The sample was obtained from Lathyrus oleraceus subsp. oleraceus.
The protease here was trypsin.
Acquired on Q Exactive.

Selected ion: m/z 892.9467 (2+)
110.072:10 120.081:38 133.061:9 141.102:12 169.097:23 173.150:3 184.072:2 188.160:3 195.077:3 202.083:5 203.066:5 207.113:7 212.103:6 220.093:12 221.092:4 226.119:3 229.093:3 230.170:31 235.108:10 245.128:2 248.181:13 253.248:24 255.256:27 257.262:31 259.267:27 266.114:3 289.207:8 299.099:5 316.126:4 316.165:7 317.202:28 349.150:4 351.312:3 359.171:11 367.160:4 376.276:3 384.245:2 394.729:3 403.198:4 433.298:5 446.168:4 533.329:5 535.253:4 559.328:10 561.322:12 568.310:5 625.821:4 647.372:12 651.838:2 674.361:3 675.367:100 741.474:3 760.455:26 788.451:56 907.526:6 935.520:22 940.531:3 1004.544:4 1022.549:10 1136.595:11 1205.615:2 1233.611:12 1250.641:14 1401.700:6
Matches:
1. [+229.1629]-SPFNIFSNNPAFSN - 99%
PTMs: a TMT 6/10/11-plex tag on the N-terminus; Theoretical neutral mass: 1783.8732 Da; Precursor mass error: +3.1 ppm; Intensity explained: 72%; Cleavages seen: 11 of 13; Source protein: p54 protein (p54, O49927); Location: 289-302; Protein's organism: Pisum sativum; Measured neutral mass: 1783.879 Da; Cleavage: one end was not made by the enzyme
Labelled peaks:
133.061 y1
220.093 y2
367.160 y3
535.253 y5
317.202 b1
561.322 b3
675.367 b4
788.451 b5
935.520 b6
1022.549 b7
1136.595 b8
1250.641 b9
202.083 y2-H2O
203.066 y2-NH3
349.150 y3-H2O
1004.544 b7-H2O
1233.611 b9-NH3
1401.700 b11-NH3
289.207 a1
533.329 a3
647.372 a4
760.455 a5
907.526 a6
141.102 PA-CO internal
169.097 PA internal
207.113 FS-CO internal
212.103 NP internal
229.093 NN internal
235.108 FS internal
245.128 PF internal
316.126 SNN internal
316.165 PAF internal
359.171 PFN internal
403.198 PAFS internal
120.081 imm(F)
230.170 tag ion